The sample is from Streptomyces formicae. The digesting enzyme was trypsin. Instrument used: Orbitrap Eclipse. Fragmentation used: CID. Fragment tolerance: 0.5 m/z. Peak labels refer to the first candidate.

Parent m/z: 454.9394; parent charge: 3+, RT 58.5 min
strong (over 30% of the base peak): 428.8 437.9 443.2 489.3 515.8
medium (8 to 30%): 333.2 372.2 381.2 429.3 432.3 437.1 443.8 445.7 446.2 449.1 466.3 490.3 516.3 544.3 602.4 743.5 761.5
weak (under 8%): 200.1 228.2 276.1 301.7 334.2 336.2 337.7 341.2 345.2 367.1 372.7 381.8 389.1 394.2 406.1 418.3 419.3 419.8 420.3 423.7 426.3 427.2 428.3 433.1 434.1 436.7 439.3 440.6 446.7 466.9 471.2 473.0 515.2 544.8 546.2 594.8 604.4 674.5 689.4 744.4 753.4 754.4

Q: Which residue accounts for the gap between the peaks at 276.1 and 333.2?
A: Gap of 57.1 observed, consistent with residue mass 57.0 for glycine (G).

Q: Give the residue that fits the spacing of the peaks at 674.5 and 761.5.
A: For a gap of 87.0, the match is serine (S), with residue mass 87.0.

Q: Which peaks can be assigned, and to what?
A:
  276.1 y2 +TR
  333.2 y3 +G
  432.3 y4 +V
  602.4 y6 +LG
  301.7 y6^2
  689.4 y7 +S
  345.2 y7^2
  418.3 b1 +[TMTpro]-L
  674.5 b4 +AGQ
  761.5 b5 +S
  381.2 b5^2
  466.3 b7^2 +LG
  515.8 b8^2 +V
  544.3 b9^2 +G
  743.5 b5-18
  372.2 b5-18^2
  428.8 b6-18^2 or y9-18^2
  437.9 y9^2 or b6^2
  489.3 y5 or b2
  449.1 precursor-18^3
  433.1 y4 M+1

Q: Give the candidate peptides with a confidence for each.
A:
- [TMTpro]-LAGQSLGVGTR	0.99

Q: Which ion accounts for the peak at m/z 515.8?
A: m/z 515.8: b8^2, the first 8 residues (LAGQSLGV), charge 2+.